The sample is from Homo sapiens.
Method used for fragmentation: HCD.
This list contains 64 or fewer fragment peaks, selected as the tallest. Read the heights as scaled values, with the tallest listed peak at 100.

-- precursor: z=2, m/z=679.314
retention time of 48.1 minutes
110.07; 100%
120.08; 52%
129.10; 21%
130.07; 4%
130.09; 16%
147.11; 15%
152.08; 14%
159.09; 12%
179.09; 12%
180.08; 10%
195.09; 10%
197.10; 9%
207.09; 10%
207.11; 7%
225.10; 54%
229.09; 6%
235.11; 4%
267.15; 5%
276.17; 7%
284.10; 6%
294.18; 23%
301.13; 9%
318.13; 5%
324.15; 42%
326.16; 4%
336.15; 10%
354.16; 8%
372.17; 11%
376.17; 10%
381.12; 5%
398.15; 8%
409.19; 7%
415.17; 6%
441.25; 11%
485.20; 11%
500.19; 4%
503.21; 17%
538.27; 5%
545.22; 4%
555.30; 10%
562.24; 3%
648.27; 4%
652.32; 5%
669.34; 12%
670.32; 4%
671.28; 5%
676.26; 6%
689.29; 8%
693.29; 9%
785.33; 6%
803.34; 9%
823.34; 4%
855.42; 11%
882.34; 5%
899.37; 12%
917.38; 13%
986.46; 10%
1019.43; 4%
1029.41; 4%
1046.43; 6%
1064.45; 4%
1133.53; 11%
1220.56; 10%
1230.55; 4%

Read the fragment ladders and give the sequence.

Neutral precursor mass: 1356.613 Da, from m/z 679.314 at charge 2+.

y ladder from the C-terminus, baseline water + proton = 19.018:
y1 147.11: +128.09 = K
y2 294.18: +147.07 = F
y3 441.25: +147.07 = F
y4 555.30: +114.05 = N
y5 669.34: +114.04 = N
y6 855.42: +186.08 = W
y7 986.46: +131.04 = M
y8 1133.53: +147.07 = F
y9 1220.56: +87.03 = S
Delta (MH+ - last y): 137.06 = H

In the b series, reading runs from the N-terminus and begins at a proton (1.007):
b2 225.10: +224.09 = perhaps H + S (order unknown)
b3 372.17: +147.07 = F
b4 503.21: +131.04 = M
b5 689.29: +186.08 = W
b6 803.34: +114.05 = N
b7 917.38: +114.04 = N
b8 1064.45: +147.07 = F
From the end of the b ladder to the whole peptide (MH+, less water): 275.16 = perhaps F + K (order unknown)

The peptide comes out as HSFMWNNFFK, calculated mass 1356.607 Da.

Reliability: confident
Fragment ions:
110.07	H immonium
120.08	F immonium
129.10	y1-H2O
130.09	y1-NH3
147.11	y1
159.09	W immonium
197.10	a2
207.09	b2-H2O
207.11	SF-CO internal
225.10	b2
229.09	NN internal
235.11	SF internal
276.17	y2-H2O
294.18	y2
301.13	WN internal
318.13	MW internal
336.15	b5-H2O²⁺
354.16	b3-H2O
372.17	b3
376.17	NNF internal
409.19	NFF internal
415.17	WNN internal
441.25	y3
485.20	b4-H2O
503.21	b4
538.27	y4-NH3
555.30	y4
652.32	y5-NH3
669.34	y5
671.28	b5-H2O
689.29	b5
785.33	b6-H2O
803.34	b6
855.42	y6
899.37	b7-H2O
917.38	b7
986.46	y7
1046.43	b8-H2O
1064.45	b8
1133.53	y8
1220.56	y9